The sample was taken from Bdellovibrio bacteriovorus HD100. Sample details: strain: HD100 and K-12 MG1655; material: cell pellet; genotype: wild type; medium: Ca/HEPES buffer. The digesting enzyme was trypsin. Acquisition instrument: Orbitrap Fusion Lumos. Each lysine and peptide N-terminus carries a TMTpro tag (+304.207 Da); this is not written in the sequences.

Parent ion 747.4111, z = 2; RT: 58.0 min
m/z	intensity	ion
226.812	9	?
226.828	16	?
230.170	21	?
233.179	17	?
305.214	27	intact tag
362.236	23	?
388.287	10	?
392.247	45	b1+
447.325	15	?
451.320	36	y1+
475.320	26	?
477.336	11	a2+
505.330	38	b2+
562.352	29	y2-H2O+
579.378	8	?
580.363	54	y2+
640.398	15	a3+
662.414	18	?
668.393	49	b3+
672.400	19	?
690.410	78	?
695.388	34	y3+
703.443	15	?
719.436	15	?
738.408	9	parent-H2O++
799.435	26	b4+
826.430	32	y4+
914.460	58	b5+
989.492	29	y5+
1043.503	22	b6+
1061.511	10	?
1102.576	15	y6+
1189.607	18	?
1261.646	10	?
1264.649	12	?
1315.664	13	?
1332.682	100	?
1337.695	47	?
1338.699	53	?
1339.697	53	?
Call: SLYMDEK
Confidence: 99%
Calculated monoisotopic mass: 1492.8093 Da
Error: -1.1 ppm
Matched intensity: 47%
Bonds covered: 6 of 6
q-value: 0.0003
Protein: Putative formiminoglutamase (Bd1603, Q6MMM4)
Residues: 248-254
Species: Bdellovibrio bacteriovorus
Neutral mass: 1492.808 Da
Order taken from the database: none